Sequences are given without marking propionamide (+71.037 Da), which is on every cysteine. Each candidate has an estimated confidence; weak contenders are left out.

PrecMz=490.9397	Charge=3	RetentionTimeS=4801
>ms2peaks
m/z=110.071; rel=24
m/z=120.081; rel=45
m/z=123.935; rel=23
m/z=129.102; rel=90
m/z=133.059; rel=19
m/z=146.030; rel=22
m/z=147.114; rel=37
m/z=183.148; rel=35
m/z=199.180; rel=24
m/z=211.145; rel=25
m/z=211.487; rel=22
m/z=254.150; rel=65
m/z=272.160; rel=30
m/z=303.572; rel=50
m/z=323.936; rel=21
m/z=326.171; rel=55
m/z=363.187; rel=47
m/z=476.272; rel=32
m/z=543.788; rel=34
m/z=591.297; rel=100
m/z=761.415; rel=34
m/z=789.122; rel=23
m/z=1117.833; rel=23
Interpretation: GTLLPLDAVDLTDK
Probability: 99%
Molecular formula: C65H111N15O23 | Precursor error: -0.3 ppm | Source protein: Apoptosis-associated speck-like protein containing a CARD (PYCARD, Q8HXK9) | Protein positions: 42-55 | Neutral mass: 1469.797 Da | Order not shown by the fragments: G1-L3, P5-D7, A8-V9, T12-D13
Marked peaks: 129.10 (y1-18) | 147.11 (y1) | 183.15 (int LP-28) | 211.15 (int LP) | 254.15 (b3-18) | 272.16 (b3) | 326.17 (int PLD) | 363.19 (y3) | 476.27 (y4) | 543.79 (y10^2+) | 591.30 (y5) | 761.42 (y7)

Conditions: The origin of the sample is Bos taurus. Experimental condition: strain: German Holstein; material: kidney cortex and medulla; medium: total mixed ration, 15% crude protein. Enzyme used for proteolysis: trypsin. Measurements were performed with Q Exactive HF as the instrument.